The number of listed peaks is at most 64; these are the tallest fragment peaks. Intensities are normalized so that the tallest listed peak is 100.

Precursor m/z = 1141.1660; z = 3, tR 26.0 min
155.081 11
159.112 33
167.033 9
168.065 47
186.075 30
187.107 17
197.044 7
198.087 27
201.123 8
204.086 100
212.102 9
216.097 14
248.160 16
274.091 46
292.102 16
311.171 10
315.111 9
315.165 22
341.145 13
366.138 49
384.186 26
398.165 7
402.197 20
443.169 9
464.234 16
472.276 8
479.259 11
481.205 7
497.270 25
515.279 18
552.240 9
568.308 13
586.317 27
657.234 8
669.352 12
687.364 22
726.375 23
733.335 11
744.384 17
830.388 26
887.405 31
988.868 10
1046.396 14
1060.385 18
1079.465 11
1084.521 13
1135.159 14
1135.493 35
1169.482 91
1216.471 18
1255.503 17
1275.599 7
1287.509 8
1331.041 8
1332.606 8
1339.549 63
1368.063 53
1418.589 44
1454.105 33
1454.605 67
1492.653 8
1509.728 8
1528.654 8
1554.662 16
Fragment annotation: internal GP = 155.081, a2 = 159.112, b2 = 187.107, internal QS-H2O = 198.087, internal SL = 201.123, internal GPG = 212.102, internal QS = 216.097, y2 = 248.160, internal PGC[Carbamidomethyl] = 315.111, b3 = 315.165, internal PAGD = 341.145, b4-H2O = 384.186, b4 = 402.197, internal PGC[Carbamidomethyl]Q = 443.169, y4 = 464.234, b5-H2O = 497.270, b5 = 515.279, b6-H2O = 568.308, b6 = 586.317, b7-H2O = 669.352, b7 = 687.364, b8-H2O = 726.375, y7 = 733.335, b8 = 744.384, y8 = 830.388, y9 = 887.405, b12 = 1084.521, precursor-H2O^3+ = 1135.159, precursor-NH3^3+ = 1135.493, y23^2+ = 1169.482, y25^2+ = 1255.503, y13 = 1275.599, y27-NH3^2+ = 1331.041, y14 = 1332.606, y27^2+ = 1339.549, y28^2+ = 1368.063, y29^2+ = 1418.589, y30^2+ = 1454.105, y30^2+ isotope = 1454.605, y15 = 1492.653
Interpretation: SVQSLATGPAGDPGC[Carbamidomethyl]QTC[Carbamidomethyl]AAC[Carbamidomethyl]GPGPHGPPGDTDTK - very strong, 99%
Monoisotopic mass: 3420.4769 Da
Precursor mass error: -0.2 ppm
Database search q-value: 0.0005
Observed mass: 3420.476 Da
Order not fixed by the main ion series: S1-V2, P9-A10, G11-D12, P13-A20, P23-H26, P29-D31, T32-D33, T34-K35

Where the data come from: Proteolysis was carried out with trypsin. The fragments were produced by HCD.